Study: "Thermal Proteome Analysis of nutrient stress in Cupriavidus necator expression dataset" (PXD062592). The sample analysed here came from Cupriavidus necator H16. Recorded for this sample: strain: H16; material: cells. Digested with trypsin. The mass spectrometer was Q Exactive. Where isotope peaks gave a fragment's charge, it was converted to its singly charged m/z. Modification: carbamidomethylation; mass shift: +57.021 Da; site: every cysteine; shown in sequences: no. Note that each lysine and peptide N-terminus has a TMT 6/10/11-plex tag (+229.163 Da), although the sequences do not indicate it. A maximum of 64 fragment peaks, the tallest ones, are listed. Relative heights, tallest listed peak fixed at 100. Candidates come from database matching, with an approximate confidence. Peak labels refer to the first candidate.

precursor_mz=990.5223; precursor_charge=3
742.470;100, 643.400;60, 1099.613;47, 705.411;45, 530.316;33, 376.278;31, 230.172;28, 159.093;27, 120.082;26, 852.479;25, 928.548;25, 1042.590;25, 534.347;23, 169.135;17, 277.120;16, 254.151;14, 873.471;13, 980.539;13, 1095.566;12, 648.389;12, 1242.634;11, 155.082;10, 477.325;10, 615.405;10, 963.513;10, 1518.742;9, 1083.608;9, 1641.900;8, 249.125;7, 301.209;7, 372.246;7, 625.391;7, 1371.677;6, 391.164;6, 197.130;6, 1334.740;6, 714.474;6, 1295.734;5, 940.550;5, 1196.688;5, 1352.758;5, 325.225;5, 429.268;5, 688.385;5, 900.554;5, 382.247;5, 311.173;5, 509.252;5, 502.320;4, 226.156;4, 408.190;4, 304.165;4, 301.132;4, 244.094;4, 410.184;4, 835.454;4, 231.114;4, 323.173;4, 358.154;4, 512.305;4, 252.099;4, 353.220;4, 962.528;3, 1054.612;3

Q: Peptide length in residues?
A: 24 residues in total.

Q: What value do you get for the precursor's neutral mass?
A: 2968.545 Da. Working: subtract the proton mass 1.00728 from the m/z, then multiply by 3.

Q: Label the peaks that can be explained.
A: 376.28 -> y(1); 477.33 -> y(2); 534.35 -> y(3); 648.39 -> y(4); 705.41 -> y(5); 852.48 -> y(6); 980.54 -> y(7); 1095.57 -> y(8); 1242.63 -> y(9); 1371.68 -> y(10); 1518.74 -> y(11); 301.21 -> b(1); 372.25 -> b(2); 429.27 -> b(3); 530.32 -> b(4); 643.40 -> b(5); 742.47 -> b(6); 928.55 -> b(7); 1042.59 -> b(8); 1099.61 -> b(9); 1295.73 -> b(11); 1352.76 -> b(12); 688.39 -> y(5)-NH3; 835.45 -> y(6)-NH3; 962.53 -> y(7)-H2O; 963.51 -> y(7)-NH3; 512.31 -> b(4)-H2O; 625.39 -> b(5)-H2O; 1334.74 -> b(12)-H2O; 502.32 -> a(4); 615.41 -> a(5); 714.47 -> a(6); 900.55 -> a(7); 155.08 -> GP internal; 169.14 -> PV-CO internal; 197.13 -> PV internal; 244.09 -> DQ internal; 249.13 -> FE-CO internal; 254.15 -> GPV internal; 277.12 -> FE internal; 301.13 -> WN internal; 304.17 -> GVF internal; 311.17 -> GPVG internal; 353.22 -> PVGV internal; 358.15 -> WNG internal; 391.16 -> FDQ internal; 120.08 -> immonium F; 159.09 -> immonium W; 230.17 -> cleaved tag

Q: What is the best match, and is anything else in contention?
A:
#1 AAGTIVWNGPVGVFEFDQFGNGTK, probability 99%